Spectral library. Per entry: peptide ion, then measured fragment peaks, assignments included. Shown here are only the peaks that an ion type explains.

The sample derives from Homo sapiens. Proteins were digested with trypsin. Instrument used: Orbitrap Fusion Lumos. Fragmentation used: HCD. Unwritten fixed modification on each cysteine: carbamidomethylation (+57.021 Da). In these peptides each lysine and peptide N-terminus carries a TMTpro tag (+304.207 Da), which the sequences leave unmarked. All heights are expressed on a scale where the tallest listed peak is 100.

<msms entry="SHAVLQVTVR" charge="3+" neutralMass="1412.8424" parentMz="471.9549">
<mass>110.071 158.092 173.128 175.119 183.113 200.139 201.123 209.103 228.134 242.151 256.151 257.161 265.157 274.187 292.679 300.675 305.214 311.171 329.182 341.218 350.209 358.208 364.252 375.235 392.247 406.751 442.266 457.277 474.303 501.311 511.296 511.809 529.306 572.348 584.351 585.335 600.343 602.362 671.418 698.420 699.412 715.446 797.489 812.495 814.514 885.551 1022.609</mass>
<abundance>21 5 5 20 2 2 2 1 1 6 10 4 100 3 3 54 3 2 1 4 13 5 3 10 32 3 1 3 20 5 3 1 28 4 3 9 17 36 3 2 5 57 2 2 26 14 1</abundance>
<assignment>"Imm-H" "y1-NH3" "int VT-CO" "y1" "int VT-H2O" "int QV-CO" "int VT" "int HA" "int QV" "int LQ" "b2-H2O++" "y2-NH3" "b2++" "y2" "y5-H2O++" "b3++" "whole tag" "int QVT-H2O" "int QVT" "int VLQ" "b4++" "y3-NH3" "a1" "y3" "b1" "b5++" "int LQVT" "y4-NH3" "y4" "a2" "b2-H2O" "y9++" "b2" "a3" "y5-H2O" "y5-NH3" "b3" "y5" "a4" "y6-NH3" "b4" "y6" "y7-NH3" "b5" "y7" "y8" "y9"</assignment>
</msms>
Probability correct: 99%